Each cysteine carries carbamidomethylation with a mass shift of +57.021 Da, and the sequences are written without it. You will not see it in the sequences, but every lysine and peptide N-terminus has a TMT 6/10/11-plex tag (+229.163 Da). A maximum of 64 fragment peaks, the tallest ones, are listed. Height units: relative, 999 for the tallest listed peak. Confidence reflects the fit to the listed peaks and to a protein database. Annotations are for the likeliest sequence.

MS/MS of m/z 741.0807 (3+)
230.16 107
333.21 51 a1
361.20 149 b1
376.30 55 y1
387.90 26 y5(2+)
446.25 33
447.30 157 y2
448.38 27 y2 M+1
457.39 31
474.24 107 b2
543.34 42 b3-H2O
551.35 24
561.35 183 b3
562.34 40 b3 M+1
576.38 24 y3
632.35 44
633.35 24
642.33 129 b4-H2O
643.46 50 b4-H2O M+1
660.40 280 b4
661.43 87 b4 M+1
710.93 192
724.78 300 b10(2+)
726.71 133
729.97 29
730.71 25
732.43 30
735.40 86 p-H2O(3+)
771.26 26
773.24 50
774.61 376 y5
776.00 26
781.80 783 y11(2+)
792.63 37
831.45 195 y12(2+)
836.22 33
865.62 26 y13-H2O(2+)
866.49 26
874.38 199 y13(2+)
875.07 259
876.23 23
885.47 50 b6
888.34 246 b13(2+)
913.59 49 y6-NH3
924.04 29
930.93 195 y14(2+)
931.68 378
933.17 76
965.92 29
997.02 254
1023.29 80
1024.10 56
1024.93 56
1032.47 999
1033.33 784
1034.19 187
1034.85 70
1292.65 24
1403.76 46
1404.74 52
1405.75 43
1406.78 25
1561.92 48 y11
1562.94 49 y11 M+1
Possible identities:
#1 MLSVPQCFVRPTEAK (99%)
PTMs: only the fixed ones
Chemical formula: C93[13C]8H167N23[15N]2O26S2
Calculated mass: 2220.2165 Da
Cleavages seen: 9 of 14
Organism: Homo sapiens
Order not shown by the fragments: P5-Q6, C7-R10, P11-T12

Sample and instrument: Sample source (organism): Homo sapiens. The study evaluates how the choice of heating temperatures affects the sensitivity of the proteome integral solubility alteration (PISA) thermal shift assay. Human cell line lysate was treated with a ligand (here 10 mM NAD) or control, heated at selected temperatures (52 and 54 °C), and the soluble fractions were compared by TMT-based quantitative proteomics. Sample conditions: material: cell line lysate. The digestion used trypsin. Peptides were fragmented with CID and the spectra were recorded on Orbitrap Fusion. Expect fragment mass errors of up to 0.5 m/z.